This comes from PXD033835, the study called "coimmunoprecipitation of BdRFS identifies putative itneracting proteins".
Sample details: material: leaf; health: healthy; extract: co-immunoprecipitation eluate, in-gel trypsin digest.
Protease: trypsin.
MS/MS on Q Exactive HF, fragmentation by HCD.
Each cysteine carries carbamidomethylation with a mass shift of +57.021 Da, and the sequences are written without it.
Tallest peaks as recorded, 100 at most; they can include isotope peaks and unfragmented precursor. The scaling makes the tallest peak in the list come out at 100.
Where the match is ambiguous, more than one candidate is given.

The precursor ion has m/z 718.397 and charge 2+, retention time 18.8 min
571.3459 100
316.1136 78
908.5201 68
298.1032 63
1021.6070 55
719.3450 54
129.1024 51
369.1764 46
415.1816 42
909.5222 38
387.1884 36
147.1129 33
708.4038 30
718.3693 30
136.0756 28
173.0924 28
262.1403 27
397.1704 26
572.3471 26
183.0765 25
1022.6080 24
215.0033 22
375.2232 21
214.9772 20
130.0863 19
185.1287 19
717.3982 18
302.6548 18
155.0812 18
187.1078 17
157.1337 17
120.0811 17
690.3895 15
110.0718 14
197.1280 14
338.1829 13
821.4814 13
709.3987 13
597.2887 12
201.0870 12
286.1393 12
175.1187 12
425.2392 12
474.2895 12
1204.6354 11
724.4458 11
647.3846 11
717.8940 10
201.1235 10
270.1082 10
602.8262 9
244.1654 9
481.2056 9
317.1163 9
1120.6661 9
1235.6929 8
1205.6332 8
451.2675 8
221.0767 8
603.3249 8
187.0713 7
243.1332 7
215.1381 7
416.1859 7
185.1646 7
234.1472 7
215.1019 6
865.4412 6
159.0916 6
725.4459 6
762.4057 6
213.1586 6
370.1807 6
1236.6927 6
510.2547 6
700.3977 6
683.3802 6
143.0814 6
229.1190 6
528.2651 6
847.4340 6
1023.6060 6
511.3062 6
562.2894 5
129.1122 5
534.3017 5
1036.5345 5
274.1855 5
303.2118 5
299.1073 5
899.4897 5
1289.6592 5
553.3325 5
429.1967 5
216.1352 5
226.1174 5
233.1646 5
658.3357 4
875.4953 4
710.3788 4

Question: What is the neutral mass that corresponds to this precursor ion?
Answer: It comes to 1434.779 Da, via (m/z − 1.00728) × 2.

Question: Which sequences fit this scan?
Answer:
1. EADVISLHPVLDK | near certain, 99%

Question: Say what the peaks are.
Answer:
- y1, 147.1129
- y2, 262.1403
- y3, 375.2232
- y4, 474.2895
- y5, 571.3459
- y6, 708.4038
- y7, 821.4814
- y8, 908.5201
- y9, 1021.6070
- y9²⁺, 511.3062
- y10, 1120.6661
- y11, 1235.6929
- b2, 201.0870
- b3, 316.1136
- b4, 415.1816
- b5, 528.2651
- b8, 865.4412
- b12, 1289.6592
- y1-H2O, 129.1024
- y1-NH3, 130.0863
- y5-H2O, 553.3325
- y6-H2O, 690.3895
- b2-H2O, 183.0765
- b3-H2O, 298.1032
- b4-H2O, 397.1704
- b5-H2O, 510.2547
- b6-H2O, 597.2887
- b7-H2O, 710.3788
- b8-H2O, 847.4340
- a2, 173.0924
- a4, 387.1884
- internal VI-CO, 185.1646
- internal AD, 187.0713
- internal DV-CO, 187.1078
- internal PV, 197.1280
- internal IS, 201.1235
- internal VI, 213.1586
- internal DV, 215.1019
- internal LD, 229.1190
- internal ADV, 286.1393
- internal SLH, 338.1829
- internal PVLD, 425.2392
- internal ISLH, 451.2675
- imm(H), 110.0718
- b3-H2O iso1, 299.1073
- b3 iso1, 317.1163
- b4 iso1, 416.1859
- y5 iso1, 572.3471
- y8 iso1, 909.5222
- y9 iso1, 1022.6080
- y9 iso2, 1023.6060
- y11 iso1, 1236.6927

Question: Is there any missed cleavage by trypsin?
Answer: None.